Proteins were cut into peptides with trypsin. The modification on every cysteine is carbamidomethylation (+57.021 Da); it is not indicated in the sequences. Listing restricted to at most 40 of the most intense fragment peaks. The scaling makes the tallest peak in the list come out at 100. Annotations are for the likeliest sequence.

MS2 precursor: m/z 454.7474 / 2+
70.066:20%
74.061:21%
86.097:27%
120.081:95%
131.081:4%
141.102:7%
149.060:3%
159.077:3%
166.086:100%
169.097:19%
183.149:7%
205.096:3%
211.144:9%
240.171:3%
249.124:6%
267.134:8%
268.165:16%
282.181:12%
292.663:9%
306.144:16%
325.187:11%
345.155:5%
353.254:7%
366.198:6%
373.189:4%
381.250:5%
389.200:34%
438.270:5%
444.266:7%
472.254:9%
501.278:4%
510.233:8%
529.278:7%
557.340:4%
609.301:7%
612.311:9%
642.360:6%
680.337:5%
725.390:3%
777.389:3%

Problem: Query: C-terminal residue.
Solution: F = phenylalanine.

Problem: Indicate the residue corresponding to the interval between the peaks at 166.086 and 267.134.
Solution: Observed difference: 101.048. Matching residue: threonine (T). Residue mass: 101.048.

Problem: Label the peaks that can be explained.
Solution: 166.086 [y1 +F], 267.134 [y2 +T], 211.144 [b2 +IP], 282.181 [b3 +A], 381.250 [b4 +V], 438.270 [b5 +G], 642.360 [b7 +FG], 249.124 [y2-H2O], 306.144 [y3-H2O], 510.233 [y5-H2O], 609.301 [y6-H2O], 680.337 [y7-H2O], 777.389 [y8-H2O], 183.149 [a2], 353.254 [a4], 131.081 [internal GT-CO], 141.102 [internal PA-CO], 159.077 [internal GT], 169.097 [internal PA], 205.096 [internal GF], 268.165 [internal PAV], 325.187 [internal PAVG], 472.254 [internal PAVGF], 529.278 [internal PAVGFG], 70.066 [imm. P], 74.061 [imm. T], 86.097 [imm. L/I], 120.081 [imm. F]

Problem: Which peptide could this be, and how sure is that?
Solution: IPAVGFGTF
Probability correct: 99%

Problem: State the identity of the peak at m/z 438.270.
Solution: m/z 438.270, ion b5, the first 5 residues (IPAVG), charge 1+.

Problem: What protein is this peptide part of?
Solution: NADP-dependent oxidoreductase domain-containing protein (SMACR_05610, A0A8S8ZPD0), residues 19 to 27.

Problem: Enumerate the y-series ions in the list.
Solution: y1 and y2.